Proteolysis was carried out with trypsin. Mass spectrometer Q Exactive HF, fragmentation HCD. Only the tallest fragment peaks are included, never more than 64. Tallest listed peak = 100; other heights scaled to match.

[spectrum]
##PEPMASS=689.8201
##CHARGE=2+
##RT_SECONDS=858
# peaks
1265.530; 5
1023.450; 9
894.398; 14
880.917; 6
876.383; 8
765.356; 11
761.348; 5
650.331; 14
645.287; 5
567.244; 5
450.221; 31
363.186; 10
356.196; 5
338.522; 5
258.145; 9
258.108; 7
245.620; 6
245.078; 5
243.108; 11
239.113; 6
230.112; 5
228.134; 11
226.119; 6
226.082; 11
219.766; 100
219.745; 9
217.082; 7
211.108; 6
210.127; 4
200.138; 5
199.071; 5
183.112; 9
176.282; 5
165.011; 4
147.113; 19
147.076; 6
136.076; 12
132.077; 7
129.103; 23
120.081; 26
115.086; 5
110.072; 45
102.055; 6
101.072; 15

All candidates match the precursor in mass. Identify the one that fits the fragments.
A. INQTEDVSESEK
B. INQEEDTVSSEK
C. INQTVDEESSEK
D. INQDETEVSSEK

Chosen: B (INQEEDTVSSEK).

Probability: 0.99
Peak identities:
m/z 101.072: immonium Q
m/z 102.055: immonium E
m/z 129.103: y1-H2O
m/z 147.113: y1
m/z 200.138: a2
m/z 210.127: b2-H2O
m/z 211.108: b2-NH3
m/z 228.134: b2
m/z 258.145: y2-H2O
m/z 356.196: b3
m/z 363.186: y3
m/z 450.221: y4
m/z 567.244: y10-H2O^2
m/z 650.331: y6
m/z 765.356: y7
m/z 876.383: y8-H2O
m/z 894.398: y8
m/z 1023.450: y9
m/z 1265.530: y11